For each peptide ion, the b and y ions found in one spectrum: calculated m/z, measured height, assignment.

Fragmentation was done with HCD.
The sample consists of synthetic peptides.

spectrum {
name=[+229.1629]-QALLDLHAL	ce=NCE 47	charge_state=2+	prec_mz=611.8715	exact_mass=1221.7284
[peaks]
m/z 132.102; height 0.030; annotation y1,
m/z 203.139; height 0.020; annotation y2,
m/z 340.198; height 0.080; annotation y3,
m/z 341.200; height 0.010; annotation y6 2+,
m/z 358.229; height 0.470; annotation b1,
m/z 429.266; height 0.650; annotation b2,
m/z 542.350; height 0.510; annotation b3,
m/z 655.434; height 0.150; annotation b4,
m/z 770.461; height 1.000; annotation b5,
m/z 883.545; height 0.050; annotation b6
}

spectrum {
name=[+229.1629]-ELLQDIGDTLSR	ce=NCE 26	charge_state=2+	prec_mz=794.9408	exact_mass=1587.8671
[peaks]
m/z 175.119; height 0.140; annotation y1,
m/z 262.151; height 0.040; annotation y2,
m/z 359.213; height 0.260; annotation b1,
m/z 375.235; height 0.020; annotation y3,
m/z 472.297; height 0.200; annotation b2,
m/z 476.283; height 0.990; annotation y4,
m/z 585.381; height 0.210; annotation b3,
m/z 591.310; height 0.030; annotation y5,
m/z 648.331; height 0.100; annotation y6,
m/z 713.440; height 0.120; annotation b4,
m/z 761.415; height 1.000; annotation y7,
m/z 828.466; height 0.890; annotation b5,
m/z 876.442; height 0.090; annotation y8,
m/z 941.551; height 0.100; annotation b6,
m/z 998.572; height 0.030; annotation b7,
m/z 1004.501; height 0.120; annotation y9,
m/z 1113.599; height 0.450; annotation b8,
m/z 1117.585; height 0.100; annotation y10,
m/z 1230.669; height 0.110; annotation y11,
m/z 1327.731; height 0.030; annotation b10,
m/z 1414.763; height 0.050; annotation b11
}

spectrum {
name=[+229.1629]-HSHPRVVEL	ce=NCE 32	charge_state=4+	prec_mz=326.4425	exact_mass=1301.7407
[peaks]
m/z 132.102; height 0.140; annotation y1,
m/z 184.118; height 0.060; annotation b1 2+,
m/z 197.778; height 0.030; annotation b3 3+,
m/z 227.634; height 0.020; annotation b2 2+,
m/z 282.163; height 1.000; annotation b5 3+,
m/z 296.164; height 0.080; annotation b3 2+,
m/z 315.186; height 0.140; annotation b6 3+,
m/z 348.208; height 0.050; annotation b7 3+,
m/z 367.229; height 0.310; annotation b1,
m/z 391.223; height 0.030; annotation b8 3+,
m/z 422.741; height 0.690; annotation b5 2+,
m/z 454.261; height 0.280; annotation b2,
m/z 459.281; height 0.030; annotation y4,
m/z 472.275; height 0.210; annotation b6 2+,
m/z 521.809; height 0.100; annotation b7 2+,
m/z 591.320; height 0.100; annotation b3
}

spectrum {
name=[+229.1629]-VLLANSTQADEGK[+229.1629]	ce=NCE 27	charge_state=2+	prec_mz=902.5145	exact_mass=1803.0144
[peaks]
m/z 329.239; height 0.920; annotation b1,
m/z 376.276; height 0.140; annotation y1,
m/z 433.297; height 0.560; annotation y2,
m/z 442.323; height 0.900; annotation b2,
m/z 555.407; height 1.000; annotation b3,
m/z 562.340; height 0.980; annotation y3,
m/z 626.444; height 0.700; annotation b4,
m/z 677.367; height 0.290; annotation y4,
m/z 740.487; height 0.350; annotation b5,
m/z 748.404; height 0.340; annotation y5,
m/z 827.519; height 0.240; annotation b6,
m/z 876.462; height 0.250; annotation y6,
m/z 928.567; height 0.160; annotation b7,
m/z 977.510; height 0.260; annotation y7,
m/z 1056.625; height 0.180; annotation b8,
m/z 1064.542; height 0.350; annotation y8,
m/z 1127.662; height 0.150; annotation b9,
m/z 1178.585; height 0.580; annotation y9,
m/z 1242.689; height 0.580; annotation b10,
m/z 1249.622; height 0.750; annotation y10,
m/z 1362.706; height 0.440; annotation y11,
m/z 1371.732; height 0.230; annotation b11,
m/z 1428.753; height 0.060; annotation b12,
m/z 1475.790; height 0.560; annotation y12
}

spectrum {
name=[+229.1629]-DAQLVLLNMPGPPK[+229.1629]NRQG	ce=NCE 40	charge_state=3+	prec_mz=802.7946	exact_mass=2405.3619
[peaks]
m/z 345.197; height 0.490; annotation b1,
m/z 360.199; height 0.050; annotation y3,
m/z 416.234; height 0.230; annotation b2,
m/z 474.242; height 0.110; annotation y4,
m/z 513.306; height 0.140; annotation y7 2+,
m/z 541.817; height 0.070; annotation y8 2+,
m/z 544.293; height 0.870; annotation b3,
m/z 590.343; height 0.290; annotation y9 2+,
m/z 655.864; height 0.070; annotation y10 2+,
m/z 657.377; height 1.000; annotation b4,
m/z 756.445; height 0.880; annotation b5,
m/z 825.969; height 0.020; annotation y13 2+,
m/z 869.529; height 0.440; annotation b6,
m/z 928.553; height 0.060; annotation y6,
m/z 982.613; height 0.100; annotation b7,
m/z 1025.605; height 0.100; annotation y7,
m/z 1082.627; height 0.090; annotation y8,
m/z 1096.656; height 0.060; annotation b8,
m/z 1179.680; height 0.400; annotation y9,
m/z 1227.697; height 0.040; annotation b9,
m/z 1310.720; height 0.060; annotation y10,
m/z 1381.771; height 0.020; annotation b11,
m/z 1424.763; height 0.070; annotation y11,
m/z 1537.847; height 0.040; annotation y12,
m/z 1650.931; height 0.030; annotation y13
}